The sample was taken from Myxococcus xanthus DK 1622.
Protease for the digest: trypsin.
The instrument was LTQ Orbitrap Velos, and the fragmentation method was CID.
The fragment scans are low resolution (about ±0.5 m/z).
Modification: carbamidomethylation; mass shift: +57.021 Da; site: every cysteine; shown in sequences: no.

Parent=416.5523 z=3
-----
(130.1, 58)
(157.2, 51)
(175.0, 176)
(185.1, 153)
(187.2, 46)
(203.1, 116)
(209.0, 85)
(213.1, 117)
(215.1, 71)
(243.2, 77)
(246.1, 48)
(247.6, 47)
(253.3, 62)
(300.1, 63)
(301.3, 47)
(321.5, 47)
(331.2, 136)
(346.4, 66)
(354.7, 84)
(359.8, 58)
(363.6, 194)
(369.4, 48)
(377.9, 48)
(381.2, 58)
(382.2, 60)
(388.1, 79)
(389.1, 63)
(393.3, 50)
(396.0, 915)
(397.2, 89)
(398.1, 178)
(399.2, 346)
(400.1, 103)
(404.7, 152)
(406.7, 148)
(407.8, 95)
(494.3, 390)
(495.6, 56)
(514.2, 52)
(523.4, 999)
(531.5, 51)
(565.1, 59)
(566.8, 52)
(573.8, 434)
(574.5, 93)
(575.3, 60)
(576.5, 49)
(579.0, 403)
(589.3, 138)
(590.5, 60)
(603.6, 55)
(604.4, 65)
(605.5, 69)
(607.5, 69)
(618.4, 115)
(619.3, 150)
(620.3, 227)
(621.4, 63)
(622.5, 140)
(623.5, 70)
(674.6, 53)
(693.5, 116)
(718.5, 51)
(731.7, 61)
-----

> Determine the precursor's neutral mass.
Subtract 1.00728 from the m/z and multiply the result by 3: 1246.635 Da.

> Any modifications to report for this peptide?
No, nothing to report.

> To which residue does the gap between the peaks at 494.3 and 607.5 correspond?
A residue mass of 113.1, that of leucine or isoleucine (L/I), matches the observed gap of 113.2.

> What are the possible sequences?
TTDHWIYAIK [0.99]

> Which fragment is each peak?
175.0 (a2), 185.1 (b2-H2O), 203.1 (b2), 300.1 (b3-H2O), 331.2 (y3), 494.3 (y4), 523.4 (y8 2+), 573.8 (y9 2+), 607.5 (y5)